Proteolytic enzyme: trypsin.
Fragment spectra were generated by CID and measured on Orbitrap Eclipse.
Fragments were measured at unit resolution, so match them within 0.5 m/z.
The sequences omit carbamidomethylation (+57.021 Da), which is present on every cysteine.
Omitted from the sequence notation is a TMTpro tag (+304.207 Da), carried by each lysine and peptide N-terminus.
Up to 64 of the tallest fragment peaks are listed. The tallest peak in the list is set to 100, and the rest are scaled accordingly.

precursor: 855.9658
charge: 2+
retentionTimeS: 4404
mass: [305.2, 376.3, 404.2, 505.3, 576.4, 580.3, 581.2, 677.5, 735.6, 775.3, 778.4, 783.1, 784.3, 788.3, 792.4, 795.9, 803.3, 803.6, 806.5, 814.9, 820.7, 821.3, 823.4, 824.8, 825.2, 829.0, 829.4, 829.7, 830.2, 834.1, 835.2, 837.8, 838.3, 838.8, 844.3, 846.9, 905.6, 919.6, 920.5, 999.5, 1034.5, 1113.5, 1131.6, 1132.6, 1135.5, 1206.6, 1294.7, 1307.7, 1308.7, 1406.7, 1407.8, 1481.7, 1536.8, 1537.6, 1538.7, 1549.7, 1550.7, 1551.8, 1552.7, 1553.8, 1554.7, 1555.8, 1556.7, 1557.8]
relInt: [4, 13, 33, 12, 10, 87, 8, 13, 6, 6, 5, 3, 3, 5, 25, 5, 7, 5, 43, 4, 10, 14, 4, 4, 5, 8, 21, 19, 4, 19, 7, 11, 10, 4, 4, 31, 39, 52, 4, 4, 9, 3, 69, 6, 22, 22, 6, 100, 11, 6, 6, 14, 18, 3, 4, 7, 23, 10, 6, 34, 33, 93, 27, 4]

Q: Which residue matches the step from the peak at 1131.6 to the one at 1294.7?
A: The peaks are 163.1 apart, matching tyrosine (Y) with residue mass 163.1.

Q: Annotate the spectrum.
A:
| m/z | ion |
|---|---|
| 580.3 | y4 |
| 792.4 | y6 +PD |
| 905.6 | y7 +L |
| 1034.5 | y8 +E |
| 1135.5 | y9 +T |
| 1206.6 | y10 +A |
| 1307.7 | y11 +T |
| 404.2 | b1 +V |
| 505.3 | b2 +T |
| 576.4 | b3 +A |
| 677.5 | b4 +T |
| 806.5 | b5 +E |
| 919.6 | b6 +L |
| 1131.6 | b8 +PD |
| 1294.7 | b9 +Y |
| 1407.8 | b10 +I |
| 1536.8 | b11 +E |
| 775.3 | y6-NH3 |
| 788.3 | b5-H2O |
| 999.5 | b7-NH3 |
| 1113.5 | b8-H2O |
| 376.3 | a1 |
| 778.4 | a5 |
| 846.9 | p-H2O²⁺ |
| 581.2 | y4 isotope |
| 920.5 | b6 isotope |
| 1132.6 | b8 isotope |
| 1308.7 | y11 isotope |
| 1537.6 | b11 isotope |

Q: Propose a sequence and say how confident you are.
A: VTATELPDYIER
Conf.: 0.99

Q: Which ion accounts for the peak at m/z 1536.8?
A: The ion b11 gives the peak at m/z 1536.8; it corresponds to the first 11 residues (VTATELPDYIE), charge 1+.

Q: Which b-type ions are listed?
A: b1, b2, b3, b4, b5, b6, b8, b9, b10 and b11.

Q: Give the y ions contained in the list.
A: y4, y6, y7, y8, y9, y10 and y11.